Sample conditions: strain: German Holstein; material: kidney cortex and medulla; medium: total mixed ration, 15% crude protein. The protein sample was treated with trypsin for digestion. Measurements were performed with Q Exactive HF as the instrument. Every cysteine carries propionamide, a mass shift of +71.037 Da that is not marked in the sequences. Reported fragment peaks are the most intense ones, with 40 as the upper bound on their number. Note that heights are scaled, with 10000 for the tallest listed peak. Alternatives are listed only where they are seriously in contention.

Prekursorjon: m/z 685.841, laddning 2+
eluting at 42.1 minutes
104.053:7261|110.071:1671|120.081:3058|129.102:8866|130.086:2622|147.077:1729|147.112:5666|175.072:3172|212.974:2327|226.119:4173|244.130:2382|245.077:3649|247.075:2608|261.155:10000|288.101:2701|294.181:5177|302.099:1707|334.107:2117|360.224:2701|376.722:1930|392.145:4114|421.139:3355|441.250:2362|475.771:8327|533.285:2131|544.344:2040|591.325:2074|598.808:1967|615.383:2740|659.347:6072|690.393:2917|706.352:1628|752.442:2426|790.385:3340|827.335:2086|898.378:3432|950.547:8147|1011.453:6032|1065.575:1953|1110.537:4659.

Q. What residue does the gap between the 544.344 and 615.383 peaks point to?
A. Observed difference: 71.039. Matching residue: alanine (A). Residue mass: 71.037.

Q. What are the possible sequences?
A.
1. SSMDPTHAALVNK [high, 99%]

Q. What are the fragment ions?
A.
mz,ion
104.053,immonium M
110.071,immonium H
129.102,y1-18
130.086,y1-17
147.077,a2
147.112,y1
175.072,b2
244.130,y2-17
247.075,internal MD
261.155,y2
288.101,b3-18
334.107,internal SMD
360.224,y3
376.722,y7^2+
421.139,b4
475.771,y9^2+
533.285,y10^2+
544.344,y5
591.325,internal PTHAAL
598.808,y11^2+
615.383,y6
752.442,y7
827.335,b8
898.378,b9
950.547,y9
1011.453,b10
1065.575,y10
1110.537,b11

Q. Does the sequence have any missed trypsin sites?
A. No missed cleavages.

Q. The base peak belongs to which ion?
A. Ion y2 is the peak at m/z 261.155: the last 2 residues (NK), charge 1+.

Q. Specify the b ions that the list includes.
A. b2, b4, b8, b9, b10 and b11.